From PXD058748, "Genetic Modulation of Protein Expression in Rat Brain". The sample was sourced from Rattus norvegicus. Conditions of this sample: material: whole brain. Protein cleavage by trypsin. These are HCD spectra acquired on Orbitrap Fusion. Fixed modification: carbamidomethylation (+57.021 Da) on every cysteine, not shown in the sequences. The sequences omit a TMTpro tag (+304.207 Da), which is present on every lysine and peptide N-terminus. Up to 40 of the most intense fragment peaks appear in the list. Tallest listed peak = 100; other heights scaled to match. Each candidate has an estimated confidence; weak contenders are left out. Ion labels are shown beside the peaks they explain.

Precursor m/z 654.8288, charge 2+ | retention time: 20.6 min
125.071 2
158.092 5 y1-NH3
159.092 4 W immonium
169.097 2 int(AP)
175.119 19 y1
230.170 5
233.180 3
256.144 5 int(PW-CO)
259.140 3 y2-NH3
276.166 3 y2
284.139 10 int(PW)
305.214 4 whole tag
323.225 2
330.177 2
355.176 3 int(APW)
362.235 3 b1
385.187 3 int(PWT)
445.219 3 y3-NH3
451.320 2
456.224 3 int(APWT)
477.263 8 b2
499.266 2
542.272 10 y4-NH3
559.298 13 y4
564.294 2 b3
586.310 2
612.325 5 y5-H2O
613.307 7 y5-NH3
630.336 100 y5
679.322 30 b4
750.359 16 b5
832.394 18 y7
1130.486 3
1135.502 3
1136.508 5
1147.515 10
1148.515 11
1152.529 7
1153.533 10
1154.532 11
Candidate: GDSDAPWTR
Probability correct: 99%
Competing matches: nothing close
PTMs: only the fixed ones; Theoretical neutral mass: 1307.6431 Da; Matched intensity: 78%; Cleavages seen: 7 of 8; Measured neutral mass: 1307.643 Da; Residues the ladder does not order: P6-W7